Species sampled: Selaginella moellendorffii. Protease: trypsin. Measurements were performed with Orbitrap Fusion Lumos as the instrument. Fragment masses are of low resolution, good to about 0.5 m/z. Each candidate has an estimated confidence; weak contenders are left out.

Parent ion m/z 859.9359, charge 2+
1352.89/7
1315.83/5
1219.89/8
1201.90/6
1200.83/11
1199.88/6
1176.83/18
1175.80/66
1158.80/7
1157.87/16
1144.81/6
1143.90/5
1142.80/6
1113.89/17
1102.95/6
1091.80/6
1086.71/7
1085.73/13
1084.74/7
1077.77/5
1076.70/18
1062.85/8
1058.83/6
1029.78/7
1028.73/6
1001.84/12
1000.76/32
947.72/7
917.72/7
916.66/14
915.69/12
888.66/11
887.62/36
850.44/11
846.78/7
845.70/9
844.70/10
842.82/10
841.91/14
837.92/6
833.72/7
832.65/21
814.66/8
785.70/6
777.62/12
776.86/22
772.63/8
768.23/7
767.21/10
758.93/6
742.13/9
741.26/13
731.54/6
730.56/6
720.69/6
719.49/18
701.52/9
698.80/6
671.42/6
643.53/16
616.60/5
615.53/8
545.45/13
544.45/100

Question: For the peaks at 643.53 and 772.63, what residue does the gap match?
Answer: Subtraction gives 129.10, which matches the residue mass of glutamate (E) (129.04).

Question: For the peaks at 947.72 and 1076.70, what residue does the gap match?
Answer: The gap is 128.98, which matches glutamate (E), residue mass 129.04.

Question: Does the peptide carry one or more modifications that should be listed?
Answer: No.

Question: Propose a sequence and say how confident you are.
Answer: TEFDLLIDEVPSNAR (very high)

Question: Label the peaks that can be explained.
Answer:
y5: 544.45
y6 +V: 643.53
y7 +E: 772.63
y8 +D: 887.62
y9 +I: 1000.76
y10 +L: 1113.89
b6: 719.49
b7 +I: 832.65
b8 +D: 947.72
b9 +E: 1076.70
b10 +V: 1175.80
b6-18: 701.52
b7-18: 814.66
b9-18: 1058.83
y5 13C: 545.45
b6 13C: 720.69
b7 13C: 833.72
y8 13C: 888.66
y9 13C: 1001.84
b9 13C: 1077.77
b10 13C: 1176.83

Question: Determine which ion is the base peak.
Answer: m/z 544.45, ion y5, the last 5 residues (PSNAR), charge 1+.

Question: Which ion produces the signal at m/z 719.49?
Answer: m/z 719.49, ion b6, the first 6 residues (TEFDLL), charge 1+.